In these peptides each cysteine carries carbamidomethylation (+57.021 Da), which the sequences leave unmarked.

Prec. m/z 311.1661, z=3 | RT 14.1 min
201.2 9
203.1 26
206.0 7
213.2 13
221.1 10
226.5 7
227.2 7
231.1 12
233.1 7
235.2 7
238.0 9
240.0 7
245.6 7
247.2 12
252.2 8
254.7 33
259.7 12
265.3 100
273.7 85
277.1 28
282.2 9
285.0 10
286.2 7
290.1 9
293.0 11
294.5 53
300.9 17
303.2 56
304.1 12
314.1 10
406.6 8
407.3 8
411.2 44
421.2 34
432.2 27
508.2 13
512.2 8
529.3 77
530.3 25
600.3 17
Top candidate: TETAPEKR
ID confidence: 99%
Mods: none
Molecular formula: C38H66N12O15
Calculated mass: 930.4771 Da
Error: -0.6 ppm
Explained intensity: 44%
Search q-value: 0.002
Organism: Bacillus subtilis
Observed mass: 930.476 Da
Order not shown by the fragments: T1-E2, K7-R8
Matched peaks: a2+ at 203.1 | b2+ at 231.1 | y4++ at 265.3 | y5++ at 300.9 | y2+ at 303.2 | b3-H2O+ at 314.1 | y7-H2O++ at 406.6 | y3+ at 432.2 | y4-NH3+ at 512.2 | y4+ at 529.3 | y4+ 13C at 530.3 | y5+ at 600.3

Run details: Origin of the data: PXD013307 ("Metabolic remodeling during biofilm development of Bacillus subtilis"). The sample was sourced from Bacillus subtilis subsp. subtilis NCIB 3610 = ATCC 6051 = DSM 10. Sample conditions: strain: NCIB 3610; material: pellicle biofilm cells; time: 28 h. enzyme=trypsin. Fragmentation was carried out by HCD. Fragment m/z values are accurate only to about 0.5.